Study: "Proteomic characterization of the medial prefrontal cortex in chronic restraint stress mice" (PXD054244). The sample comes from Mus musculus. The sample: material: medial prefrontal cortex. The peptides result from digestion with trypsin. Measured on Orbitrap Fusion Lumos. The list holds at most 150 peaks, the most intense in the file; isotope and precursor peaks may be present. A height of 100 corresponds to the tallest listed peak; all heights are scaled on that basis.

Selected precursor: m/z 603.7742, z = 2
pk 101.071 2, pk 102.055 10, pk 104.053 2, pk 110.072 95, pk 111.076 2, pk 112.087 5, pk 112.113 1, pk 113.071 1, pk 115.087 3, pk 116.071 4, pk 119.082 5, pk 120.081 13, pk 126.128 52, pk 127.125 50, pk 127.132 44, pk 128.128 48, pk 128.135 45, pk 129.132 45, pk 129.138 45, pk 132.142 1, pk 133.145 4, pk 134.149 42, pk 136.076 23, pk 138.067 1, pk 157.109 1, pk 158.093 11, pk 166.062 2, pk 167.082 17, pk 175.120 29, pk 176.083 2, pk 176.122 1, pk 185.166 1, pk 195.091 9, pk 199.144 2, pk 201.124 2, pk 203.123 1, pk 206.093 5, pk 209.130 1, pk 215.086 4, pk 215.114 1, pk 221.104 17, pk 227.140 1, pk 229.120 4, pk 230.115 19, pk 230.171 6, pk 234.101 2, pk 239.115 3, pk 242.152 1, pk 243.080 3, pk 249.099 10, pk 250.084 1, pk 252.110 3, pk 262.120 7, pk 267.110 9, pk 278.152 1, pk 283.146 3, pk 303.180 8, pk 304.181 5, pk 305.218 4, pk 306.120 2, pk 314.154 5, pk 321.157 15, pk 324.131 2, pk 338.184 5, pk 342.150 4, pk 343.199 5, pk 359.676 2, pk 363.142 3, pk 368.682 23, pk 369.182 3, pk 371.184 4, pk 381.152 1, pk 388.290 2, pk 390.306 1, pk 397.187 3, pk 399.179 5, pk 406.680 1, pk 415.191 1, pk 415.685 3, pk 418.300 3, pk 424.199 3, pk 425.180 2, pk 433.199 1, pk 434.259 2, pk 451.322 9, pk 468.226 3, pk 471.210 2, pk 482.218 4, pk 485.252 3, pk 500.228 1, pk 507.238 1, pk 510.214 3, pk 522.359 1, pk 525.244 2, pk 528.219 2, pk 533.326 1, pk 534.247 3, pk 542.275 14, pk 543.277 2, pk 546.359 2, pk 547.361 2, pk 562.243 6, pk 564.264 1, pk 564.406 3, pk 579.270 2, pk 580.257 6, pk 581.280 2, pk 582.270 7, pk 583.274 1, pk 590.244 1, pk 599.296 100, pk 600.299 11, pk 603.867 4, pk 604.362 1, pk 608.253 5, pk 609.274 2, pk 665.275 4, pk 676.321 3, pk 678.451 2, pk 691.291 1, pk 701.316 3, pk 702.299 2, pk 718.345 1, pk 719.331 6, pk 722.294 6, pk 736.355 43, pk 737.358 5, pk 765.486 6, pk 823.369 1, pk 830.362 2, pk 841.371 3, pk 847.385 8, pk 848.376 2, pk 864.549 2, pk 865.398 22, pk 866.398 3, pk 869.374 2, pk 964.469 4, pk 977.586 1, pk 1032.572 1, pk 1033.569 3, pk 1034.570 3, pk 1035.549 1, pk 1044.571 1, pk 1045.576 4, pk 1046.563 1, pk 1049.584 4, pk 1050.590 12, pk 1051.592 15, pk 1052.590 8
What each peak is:
  175.120 y1
  338.184 y2
  485.252 y3
  542.275 y4
  599.296 y5
  736.355 y6
  368.682 y6²⁺
  865.398 y7
  433.199 y7²⁺
  964.469 y8
  243.080 b2
  342.150 b3
  608.253 b5
  665.275 b6
  722.294 b7
  157.109 y1-H2O
  158.093 y1-NH3
  321.157 y2-NH3
  468.226 y3-NH3
  525.244 y4-NH3
  582.270 y5-NH3
  719.331 y6-NH3
  847.385 y7-H2O
  848.376 y7-NH3
  424.199 y7-H2O²⁺
  590.244 b5-H2O
  215.086 a2
  314.154 a3
  580.257 a5
  201.124 internal VE-CO
  229.120 internal VE
  239.115 internal EH-CO
  249.099 internal EH-H2O
  252.110 internal HGG
  262.120 internal GGF
  267.110 internal EH
  306.120 internal EHG-H2O
  324.131 internal EHG
  381.152 internal EHGG
  399.179 internal HGGF
  102.055 Imm-E
  104.053 Imm-M
  110.072 Imm-H
  112.087 Imm-R-NH3
  120.081 Imm-F
  136.076 Imm-Y
  111.076 Imm-H+i
  176.122 y1+i
  369.182 y6²⁺+i
  543.277 y4+i
  583.274 y5-NH3+i
  600.299 y5+i
  737.358 y6+i
  866.398 y7+i
First choice: Q[Ammonia-loss]MVEHGGFYR
Estimated confidence: 75%
Runners-up: another sequence or form, probability 25%
Measured neutral mass: 1205.534 Da